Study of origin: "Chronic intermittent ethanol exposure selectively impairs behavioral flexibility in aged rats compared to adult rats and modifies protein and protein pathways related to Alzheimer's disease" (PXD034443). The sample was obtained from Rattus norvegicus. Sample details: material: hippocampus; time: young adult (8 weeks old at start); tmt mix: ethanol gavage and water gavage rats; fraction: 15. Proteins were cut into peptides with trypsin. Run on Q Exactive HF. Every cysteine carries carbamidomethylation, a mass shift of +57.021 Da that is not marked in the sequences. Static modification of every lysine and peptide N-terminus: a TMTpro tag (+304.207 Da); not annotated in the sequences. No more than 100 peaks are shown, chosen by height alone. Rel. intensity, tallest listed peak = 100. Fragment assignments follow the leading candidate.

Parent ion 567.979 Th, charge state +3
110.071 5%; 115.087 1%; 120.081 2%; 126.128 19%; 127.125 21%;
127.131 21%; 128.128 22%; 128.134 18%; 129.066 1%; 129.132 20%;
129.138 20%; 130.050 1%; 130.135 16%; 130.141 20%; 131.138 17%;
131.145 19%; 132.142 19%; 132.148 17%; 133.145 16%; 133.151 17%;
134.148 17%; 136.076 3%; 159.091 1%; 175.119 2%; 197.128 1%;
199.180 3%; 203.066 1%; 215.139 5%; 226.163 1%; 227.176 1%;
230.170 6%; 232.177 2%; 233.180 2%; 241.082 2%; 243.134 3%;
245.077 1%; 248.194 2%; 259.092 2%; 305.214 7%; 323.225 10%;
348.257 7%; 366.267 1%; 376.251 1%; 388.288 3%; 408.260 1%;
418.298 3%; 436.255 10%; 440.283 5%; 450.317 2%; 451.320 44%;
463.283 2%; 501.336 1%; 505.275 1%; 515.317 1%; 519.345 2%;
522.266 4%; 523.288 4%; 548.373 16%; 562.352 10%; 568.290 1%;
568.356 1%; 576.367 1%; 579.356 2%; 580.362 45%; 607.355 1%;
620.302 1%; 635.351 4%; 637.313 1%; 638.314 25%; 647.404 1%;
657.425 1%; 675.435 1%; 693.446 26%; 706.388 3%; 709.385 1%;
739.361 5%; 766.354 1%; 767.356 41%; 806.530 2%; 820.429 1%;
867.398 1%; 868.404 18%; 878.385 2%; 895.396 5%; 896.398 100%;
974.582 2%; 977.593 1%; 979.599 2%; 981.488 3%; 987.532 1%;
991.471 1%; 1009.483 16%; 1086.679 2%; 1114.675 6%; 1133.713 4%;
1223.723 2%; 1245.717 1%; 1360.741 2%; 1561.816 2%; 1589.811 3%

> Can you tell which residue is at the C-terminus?
K = lysine.

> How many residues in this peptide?
Peptide length = 9 residues.

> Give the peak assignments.
126.128 → reporter ion
127.125 → reporter ion
127.131 → reporter ion
128.128 → reporter ion
128.134 → reporter ion
129.132 → reporter ion
129.138 → reporter ion
130.135 → reporter ion
130.141 → reporter ion
131.138 → reporter ion
131.145 → reporter ion
132.142 → reporter ion
132.148 → reporter ion
133.145 → reporter ion
133.151 → reporter ion
134.148 → reporter ion
199.180 → int IL-CO
203.066 → int SD
215.139 → int EI-CO
226.163 → y1++
227.176 → int IL
241.082 → int EE-H2O
243.134 → int EI
245.077 → int DE
259.092 → int EE
305.214 → tag ion
408.260 → a1
436.255 → b1
451.320 → y1
505.275 → b2-H2O
523.288 → b2
562.352 → y2-H2O
580.362 → y2
620.302 → b3-H2O
638.314 → b3
675.435 → y3-H2O
693.446 → y3
739.361 → a4
767.356 → b4
806.530 → y4
868.404 → a5
878.385 → b5-H2O
896.398 → b5
981.488 → a6
991.471 → b6-H2O
1009.483 → b6

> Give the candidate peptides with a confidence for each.
MSDEEILEK
Confidence: 99%

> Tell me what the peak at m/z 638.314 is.
What appears at m/z 638.314 is b3, namely the first 3 residues (MSD), charge 1+.